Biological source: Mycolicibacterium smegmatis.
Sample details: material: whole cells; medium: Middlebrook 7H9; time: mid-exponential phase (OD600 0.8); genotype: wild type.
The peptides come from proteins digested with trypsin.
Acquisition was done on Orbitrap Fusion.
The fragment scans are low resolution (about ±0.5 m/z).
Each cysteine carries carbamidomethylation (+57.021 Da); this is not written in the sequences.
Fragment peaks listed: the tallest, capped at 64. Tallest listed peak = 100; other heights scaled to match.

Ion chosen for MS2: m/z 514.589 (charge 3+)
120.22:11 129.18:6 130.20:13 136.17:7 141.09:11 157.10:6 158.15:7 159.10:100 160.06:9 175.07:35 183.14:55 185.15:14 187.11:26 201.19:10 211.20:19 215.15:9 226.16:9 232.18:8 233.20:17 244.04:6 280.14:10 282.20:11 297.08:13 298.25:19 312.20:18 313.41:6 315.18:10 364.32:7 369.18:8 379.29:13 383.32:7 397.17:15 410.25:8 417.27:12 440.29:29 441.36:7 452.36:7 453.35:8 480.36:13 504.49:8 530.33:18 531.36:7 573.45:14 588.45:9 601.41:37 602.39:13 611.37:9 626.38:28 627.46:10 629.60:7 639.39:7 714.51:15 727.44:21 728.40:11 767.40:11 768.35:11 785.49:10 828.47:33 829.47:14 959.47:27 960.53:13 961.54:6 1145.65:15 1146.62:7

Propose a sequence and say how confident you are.
* DAPLSVMTTWQHR	secure, 99%

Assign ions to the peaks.
158.15 y1-NH3, 159.10 Imm-W, 175.07 y1, 187.11 b2, 312.20 y2, 364.32 y5^2+, 369.18 a4, 379.29 b4-H2O, 397.17 b4, 440.29 y3, 441.36 y3 M+1, 480.36 y7^2+, 573.45 y9^2+, 626.38 y4, 627.46 y4 M+1, 727.44 y5, 728.40 y5 M+1, 828.47 y6, 829.47 y6 M+1, 959.47 y7, 960.53 y7 M+1, 1145.65 y9, 1146.62 y9 M+1

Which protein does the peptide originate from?
Universal stress protein family protein (MSMEG_5245, A0R2V3), residues 170 to 182.

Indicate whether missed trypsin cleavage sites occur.
No missed sites.